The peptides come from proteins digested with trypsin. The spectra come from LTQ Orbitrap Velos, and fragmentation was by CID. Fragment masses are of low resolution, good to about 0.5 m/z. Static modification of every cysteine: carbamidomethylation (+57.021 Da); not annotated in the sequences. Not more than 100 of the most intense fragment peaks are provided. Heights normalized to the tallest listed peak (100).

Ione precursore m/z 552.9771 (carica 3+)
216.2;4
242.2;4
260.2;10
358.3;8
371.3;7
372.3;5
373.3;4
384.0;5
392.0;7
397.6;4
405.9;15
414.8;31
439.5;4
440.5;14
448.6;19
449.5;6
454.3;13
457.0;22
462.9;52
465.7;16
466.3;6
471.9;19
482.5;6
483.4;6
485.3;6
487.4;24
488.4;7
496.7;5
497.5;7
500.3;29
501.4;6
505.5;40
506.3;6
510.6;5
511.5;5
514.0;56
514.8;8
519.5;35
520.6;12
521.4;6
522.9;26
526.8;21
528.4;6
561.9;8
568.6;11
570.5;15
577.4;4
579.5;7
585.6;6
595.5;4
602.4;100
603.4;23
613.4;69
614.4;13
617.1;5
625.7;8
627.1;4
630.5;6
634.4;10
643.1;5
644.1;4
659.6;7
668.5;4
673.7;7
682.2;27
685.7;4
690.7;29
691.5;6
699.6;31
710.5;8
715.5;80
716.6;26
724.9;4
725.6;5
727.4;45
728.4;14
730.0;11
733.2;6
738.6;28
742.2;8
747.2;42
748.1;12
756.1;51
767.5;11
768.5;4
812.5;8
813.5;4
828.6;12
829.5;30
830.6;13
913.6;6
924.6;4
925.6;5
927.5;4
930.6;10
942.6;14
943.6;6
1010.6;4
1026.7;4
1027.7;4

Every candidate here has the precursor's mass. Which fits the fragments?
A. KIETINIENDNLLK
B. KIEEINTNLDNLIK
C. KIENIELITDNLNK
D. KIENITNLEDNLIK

Which one? B, KIEEINTNLDNLIK.

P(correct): 99%
Explained peaks:
260.2  y2
487.4  y4
602.4  y5
715.5  y6
829.5  y7
930.6  y8
465.7  y8++
522.9  y9++
579.5  y10++
371.3  b3
500.3  b4
613.4  b5
727.4  b6
828.6  b7
414.8  b7++
942.6  b8
471.9  b8++
528.4  b9++
699.6  b12++
756.1  b13++
570.5  y10-H2O++
405.9  b7-H2O++
462.9  b8-H2O++
519.5  b9-H2O++
488.4  y4 M+1
501.4  b4 M+1
603.4  y5 M+1
614.4  b5 M+1
716.6  y6 M+1
728.4  b6 M+1
830.6  y7 M+1
943.6  b8 M+1